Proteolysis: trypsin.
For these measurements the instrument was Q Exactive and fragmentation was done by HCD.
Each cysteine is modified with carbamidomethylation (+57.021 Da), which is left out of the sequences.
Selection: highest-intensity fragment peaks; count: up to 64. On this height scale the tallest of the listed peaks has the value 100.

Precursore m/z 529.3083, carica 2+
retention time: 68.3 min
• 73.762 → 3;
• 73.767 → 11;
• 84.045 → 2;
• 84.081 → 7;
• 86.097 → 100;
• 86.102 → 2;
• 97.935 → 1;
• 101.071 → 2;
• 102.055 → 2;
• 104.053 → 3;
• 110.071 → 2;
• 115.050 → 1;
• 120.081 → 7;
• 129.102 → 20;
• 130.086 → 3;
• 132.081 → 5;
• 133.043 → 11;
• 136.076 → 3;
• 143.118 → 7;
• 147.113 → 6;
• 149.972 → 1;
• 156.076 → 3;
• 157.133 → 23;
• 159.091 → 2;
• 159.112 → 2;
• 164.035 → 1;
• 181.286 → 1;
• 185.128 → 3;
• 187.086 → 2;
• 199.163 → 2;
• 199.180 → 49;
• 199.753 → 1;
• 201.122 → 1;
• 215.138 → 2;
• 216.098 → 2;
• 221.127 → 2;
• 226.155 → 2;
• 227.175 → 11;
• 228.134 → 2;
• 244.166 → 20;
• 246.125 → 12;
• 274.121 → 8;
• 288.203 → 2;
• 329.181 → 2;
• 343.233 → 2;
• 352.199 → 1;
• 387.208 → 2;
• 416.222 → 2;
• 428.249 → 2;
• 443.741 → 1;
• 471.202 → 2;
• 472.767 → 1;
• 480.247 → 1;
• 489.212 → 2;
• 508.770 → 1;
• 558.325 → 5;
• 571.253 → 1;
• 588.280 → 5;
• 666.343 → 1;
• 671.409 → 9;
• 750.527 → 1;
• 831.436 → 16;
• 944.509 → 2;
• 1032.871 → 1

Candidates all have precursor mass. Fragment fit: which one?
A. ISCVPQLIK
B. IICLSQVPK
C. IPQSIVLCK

Candidate B: IICLSQVPK. b and y ions that find a matching peak: 4 for A, 11 for B and 3 for C.

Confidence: 99%
Interpreted peaks: [(147.113, "y1"), (244.166, "y2"), (343.233, "y3"), (558.325, "y5"), (671.409, "y6"), (831.436, "y7"), (416.222, "y7++"), (944.509, "y8"), (472.767, "y8++"), (227.175, "b2"), (387.208, "b3"), (129.102, "y1-H2O"), (130.086, "y1-NH3"), (226.155, "y2-H2O"), (199.180, "a2"), (201.122, "int LS"), (216.098, "int SQ"), (228.134, "int QV"), (246.125, "int IC-CO"), (274.121, "int IC"), (329.181, "int LSQ"), (428.249, "int LSQV"), (489.212, "int CLSQ"), (84.045, "imm Q-NH3"), (84.081, "imm K-NH3"), (86.097, "imm L/I"), (101.071, "imm Q"), (133.043, "imm C(cam)")]